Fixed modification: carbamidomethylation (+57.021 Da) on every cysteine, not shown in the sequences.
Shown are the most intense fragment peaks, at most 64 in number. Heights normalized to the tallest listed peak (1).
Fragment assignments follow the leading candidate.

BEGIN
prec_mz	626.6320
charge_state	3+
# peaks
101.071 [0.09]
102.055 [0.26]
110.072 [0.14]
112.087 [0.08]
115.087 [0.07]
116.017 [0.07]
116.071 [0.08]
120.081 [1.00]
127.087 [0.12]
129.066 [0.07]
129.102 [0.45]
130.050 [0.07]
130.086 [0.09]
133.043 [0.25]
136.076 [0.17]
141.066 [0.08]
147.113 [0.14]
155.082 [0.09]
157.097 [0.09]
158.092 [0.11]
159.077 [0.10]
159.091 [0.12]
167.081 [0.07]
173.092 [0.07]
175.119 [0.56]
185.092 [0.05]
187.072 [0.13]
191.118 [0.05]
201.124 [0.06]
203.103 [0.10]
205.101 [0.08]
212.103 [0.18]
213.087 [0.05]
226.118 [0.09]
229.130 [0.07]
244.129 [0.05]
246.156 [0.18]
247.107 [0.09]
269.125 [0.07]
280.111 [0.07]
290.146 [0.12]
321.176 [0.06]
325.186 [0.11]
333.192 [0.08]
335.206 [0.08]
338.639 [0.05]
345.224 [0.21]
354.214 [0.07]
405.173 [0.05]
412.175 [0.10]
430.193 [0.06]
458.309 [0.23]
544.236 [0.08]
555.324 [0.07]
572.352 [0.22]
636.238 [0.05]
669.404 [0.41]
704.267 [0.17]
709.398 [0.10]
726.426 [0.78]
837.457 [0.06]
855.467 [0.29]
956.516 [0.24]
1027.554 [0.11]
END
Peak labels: 120.081: immonium F | 726.426: y7 | 175.119: y1 | 669.404: y6 | 855.467: y8 | 102.055: immonium E | 133.043: immonium C(cam) | 956.516: y9 | 458.309: y4 | 572.352: y5 | 345.224: y3 | 246.156: y2 | 212.103: int. PN | 704.267: b6 | 187.072: b2 | 127.087: int. GP-CO | 1027.554: y10 | 158.092: y1-NH3 | 325.186: int. PNL | 159.077: a2 | 709.398: y7-NH3 | 155.082: int. GP | 335.206: y6 2+ | 112.087: immonium R-NH3 | 544.236: b5 | 229.130: y2-NH3 | 555.324: y5-NH3 | 173.092: int. AT | 269.125: int. GPN | 837.457: y8-H2O | 430.193: b4 | 244.129: int. DK
Sequence: ADKDNCFATEGPNLVAR
Estimated confidence: near certain, 99%
Mods: only the fixed ones
Molecular formula: C78H124N24O28S
Calculated mass: 1876.8738 Da
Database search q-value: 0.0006
Protein's organism: Rattus norvegicus
Neutral mass: 1876.874 Da
Peptide ends: one end was not made by the enzyme
Residues the ladder does not order: A1-D2, K3-D4

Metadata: The sample originates from Rattus norvegicus. Recorded for this sample: method: nanoLC-MS/MS, data-dependent acquisition, label-free. Protease used: trypsin.